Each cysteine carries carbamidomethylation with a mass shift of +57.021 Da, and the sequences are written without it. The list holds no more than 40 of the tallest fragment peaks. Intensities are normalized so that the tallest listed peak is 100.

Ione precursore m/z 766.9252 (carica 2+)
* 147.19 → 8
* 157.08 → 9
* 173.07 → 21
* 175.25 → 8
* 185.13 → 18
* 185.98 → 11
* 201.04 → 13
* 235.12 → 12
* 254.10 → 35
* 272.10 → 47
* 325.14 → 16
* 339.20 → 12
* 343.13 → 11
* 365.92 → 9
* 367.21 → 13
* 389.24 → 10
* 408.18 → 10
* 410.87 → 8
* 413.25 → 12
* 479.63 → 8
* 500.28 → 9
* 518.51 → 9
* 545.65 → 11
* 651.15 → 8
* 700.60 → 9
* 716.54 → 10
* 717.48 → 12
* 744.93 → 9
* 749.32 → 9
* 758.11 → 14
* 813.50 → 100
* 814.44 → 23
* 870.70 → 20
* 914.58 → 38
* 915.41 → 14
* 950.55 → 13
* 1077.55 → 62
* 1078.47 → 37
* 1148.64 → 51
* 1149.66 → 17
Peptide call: ALSIAYTPGVAQVSR
ID confidence: 99%
Competing matches: none found
Modifications: none
Elemental formula: C68H113N19O21
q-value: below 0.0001
Stretches of unproven order: A1-L2, G9-S14
Peak identities: [(157.08, "y1-18 or a2"), (175.25, "y1"), (185.13, "b2"), (254.10, "b3-18"), (272.10, "b3"), (343.13, "y3-18"), (367.21, "b4-18"), (716.54, "y7"), (758.11, "parent-18(2+)"), (813.50, "y8"), (814.44, "y8 isotope"), (914.58, "y9"), (915.41, "y9 isotope"), (1077.55, "y10"), (1078.47, "y10 isotope"), (1148.64, "y11"), (1149.66, "y11 isotope")]

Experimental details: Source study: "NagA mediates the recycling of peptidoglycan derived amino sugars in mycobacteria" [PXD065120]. This sample is of Mycolicibacterium smegmatis origin. Conditions of this sample: material: whole cells; medium: Middlebrook 7H9; time: mid-exponential phase (OD600 0.8); genotype: nagA deletion mutant. Protein cleavage by trypsin. Which instrument? Orbitrap Fusion. Fragment m/z values are accurate only to about 0.5.